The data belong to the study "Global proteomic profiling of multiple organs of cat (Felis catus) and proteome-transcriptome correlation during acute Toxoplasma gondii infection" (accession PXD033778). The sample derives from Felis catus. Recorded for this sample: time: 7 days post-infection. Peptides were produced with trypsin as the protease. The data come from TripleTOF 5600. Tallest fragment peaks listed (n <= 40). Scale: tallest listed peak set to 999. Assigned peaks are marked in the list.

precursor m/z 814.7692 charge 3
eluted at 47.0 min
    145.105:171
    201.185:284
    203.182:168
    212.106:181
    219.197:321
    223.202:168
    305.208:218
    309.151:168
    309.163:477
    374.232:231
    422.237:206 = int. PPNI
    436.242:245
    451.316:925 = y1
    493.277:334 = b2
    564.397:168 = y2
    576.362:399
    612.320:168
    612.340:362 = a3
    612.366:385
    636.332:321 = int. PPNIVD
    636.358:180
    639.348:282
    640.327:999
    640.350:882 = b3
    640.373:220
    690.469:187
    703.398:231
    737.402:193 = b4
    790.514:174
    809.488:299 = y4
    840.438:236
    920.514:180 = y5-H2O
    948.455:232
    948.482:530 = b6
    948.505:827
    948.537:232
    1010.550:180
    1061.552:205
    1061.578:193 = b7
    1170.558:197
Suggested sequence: (+304.21)-MGFPPNIVDSAAENMIK(+304.21)
Confidence in the match: 0.99
Mods: an iTRAQ 8-plex tag on the N-terminus and an iTRAQ 8-plex tag on K17; Chemical formula: C94[13C]14H176N26[15N]2O31S2; Theoretical neutral mass: 2441.2908 Da; Matched intensity: 37%; Bonds covered: 8 of 16; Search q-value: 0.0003; From protein: Succinate--CoA ligase [ADP-forming] subunit beta, mitochondrial (SUCLA2, A0ABI7ZC75); Protein positions: 230-246; Species: Felis catus; Measured neutral mass: 2441.286 Da